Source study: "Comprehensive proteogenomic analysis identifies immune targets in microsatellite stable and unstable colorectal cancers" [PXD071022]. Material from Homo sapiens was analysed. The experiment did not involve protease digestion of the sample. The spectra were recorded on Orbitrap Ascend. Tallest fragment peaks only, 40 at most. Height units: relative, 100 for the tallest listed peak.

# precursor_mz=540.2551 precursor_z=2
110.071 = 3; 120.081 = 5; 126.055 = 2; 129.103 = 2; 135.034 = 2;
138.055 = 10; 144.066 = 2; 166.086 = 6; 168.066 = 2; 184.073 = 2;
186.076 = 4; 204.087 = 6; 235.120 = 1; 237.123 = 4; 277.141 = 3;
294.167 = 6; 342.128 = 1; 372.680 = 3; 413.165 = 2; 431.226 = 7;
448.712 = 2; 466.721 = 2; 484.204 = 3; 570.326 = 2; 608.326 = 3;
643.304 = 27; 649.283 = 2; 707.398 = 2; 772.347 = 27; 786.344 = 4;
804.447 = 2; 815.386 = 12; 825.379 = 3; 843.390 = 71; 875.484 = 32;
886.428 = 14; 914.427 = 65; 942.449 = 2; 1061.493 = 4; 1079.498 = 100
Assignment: HRHPDEAAF
Conf.: very strong
PTMs: none
Monoisotopic mass: 1078.4944 Da
Cleavages seen: 7 of 8
Protein: Fibrinogen alpha chain (FGA, P02671)
Position in protein: 511-519
Organism: Homo sapiens
Observed mass: 1078.496 Da
Order taken from the database: P4-D5
Peaks accounted for: 110.071: Imm-H; 120.081: Imm-F; 166.086: y1; 235.120: HP internal; 237.123: y2; 277.141: b2-NH3; 294.167: b2; 342.128: PDE internal; 413.165: PDEA internal; 431.226: b3; 448.712: b8-H2O++; 484.204: PDEAA internal; 643.304: b5; 649.283: y6; 772.347: b6; 786.344: y7; 815.386: a7; 825.379: b7-H2O; 843.390: b7; 886.428: a8; 914.427: b8; 942.449: y8; 1079.498: precursor